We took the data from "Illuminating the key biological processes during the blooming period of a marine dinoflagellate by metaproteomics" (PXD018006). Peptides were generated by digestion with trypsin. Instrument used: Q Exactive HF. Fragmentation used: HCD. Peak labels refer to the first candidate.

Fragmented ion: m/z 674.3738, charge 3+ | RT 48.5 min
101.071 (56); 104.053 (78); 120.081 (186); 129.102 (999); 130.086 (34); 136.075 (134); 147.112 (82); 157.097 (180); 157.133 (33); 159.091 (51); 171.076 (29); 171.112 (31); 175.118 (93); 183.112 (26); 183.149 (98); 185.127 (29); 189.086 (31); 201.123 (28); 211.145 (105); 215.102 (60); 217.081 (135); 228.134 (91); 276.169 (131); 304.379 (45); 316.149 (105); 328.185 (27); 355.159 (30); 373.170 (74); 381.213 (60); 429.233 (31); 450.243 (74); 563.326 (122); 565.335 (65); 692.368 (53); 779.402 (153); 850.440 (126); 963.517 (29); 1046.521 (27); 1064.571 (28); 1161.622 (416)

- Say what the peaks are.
  immonium Q: 101.07
immonium F: 120.08
a2: 129.10
b2: 157.10
LA-CO internal: 157.13
y1: 175.12
VT-H2O internal: 183.11
LA internal: 185.13
TD-CO internal: 189.09
VT internal: 201.12
DV internal: 215.10
TD internal: 217.08
FK internal: 276.17
VTD internal: 316.15
DVL internal: 328.19
b4-H2O: 355.16
b4: 373.17
TDVL internal: 429.23
y3: 450.24
y4: 563.33
y5: 692.37
y6: 779.40
y7: 850.44
y8: 963.52
y9: 1064.57
y10: 1161.62

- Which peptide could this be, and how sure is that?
  GVTDVLFKPTLASEIQFR [confident]

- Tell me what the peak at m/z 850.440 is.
  At m/z 850.440: y7, corresponding to the last 7 residues (ASEIQFR), charge 1+.

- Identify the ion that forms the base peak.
  The ion a2 gives the peak at m/z 129.102; it corresponds to the first 2 residues (GV), charge 1+, minus CO.